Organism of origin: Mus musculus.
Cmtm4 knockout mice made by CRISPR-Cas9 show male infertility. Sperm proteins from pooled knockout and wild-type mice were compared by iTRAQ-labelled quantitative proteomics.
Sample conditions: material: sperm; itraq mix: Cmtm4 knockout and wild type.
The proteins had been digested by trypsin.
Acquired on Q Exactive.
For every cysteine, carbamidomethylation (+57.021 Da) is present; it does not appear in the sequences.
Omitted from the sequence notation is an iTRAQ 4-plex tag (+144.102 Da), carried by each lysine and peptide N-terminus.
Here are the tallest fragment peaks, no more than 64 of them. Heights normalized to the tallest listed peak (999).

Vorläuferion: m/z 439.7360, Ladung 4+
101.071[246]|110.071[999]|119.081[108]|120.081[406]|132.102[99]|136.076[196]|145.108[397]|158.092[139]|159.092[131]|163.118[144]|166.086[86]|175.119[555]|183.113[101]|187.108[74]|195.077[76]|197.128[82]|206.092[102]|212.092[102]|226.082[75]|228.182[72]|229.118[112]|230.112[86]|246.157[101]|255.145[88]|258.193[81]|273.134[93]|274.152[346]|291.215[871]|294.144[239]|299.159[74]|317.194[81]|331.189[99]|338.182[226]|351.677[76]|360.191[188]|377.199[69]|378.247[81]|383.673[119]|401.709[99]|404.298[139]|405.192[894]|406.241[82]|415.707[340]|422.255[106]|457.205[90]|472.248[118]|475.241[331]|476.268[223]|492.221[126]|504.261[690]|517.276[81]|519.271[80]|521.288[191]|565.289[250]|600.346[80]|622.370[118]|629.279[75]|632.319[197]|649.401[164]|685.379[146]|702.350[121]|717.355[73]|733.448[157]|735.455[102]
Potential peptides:
- WYAHQLQPIHYR (0.99)
Mods: only the fixed ones | Calculated monoisotopic mass: 1754.9127 Da | Share of listed intensity explained: 36% | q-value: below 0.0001 | Residues the ladder does not order: Y2-A3, P8-I9
Assignments: 101.07 (immonium Q), 110.07 (immonium H), 136.08 (immonium Y), 145.11 (intact tag), 158.09 (y1-NH3), 159.09 (immonium W), 175.12 (y1), 331.19 (b1), 338.18 (y2), 351.68 (b4++), 415.71 (b5++), 472.25 (b6++), 475.24 (y3), 565.29 (b3), 685.38 (y5), 702.35 (b4)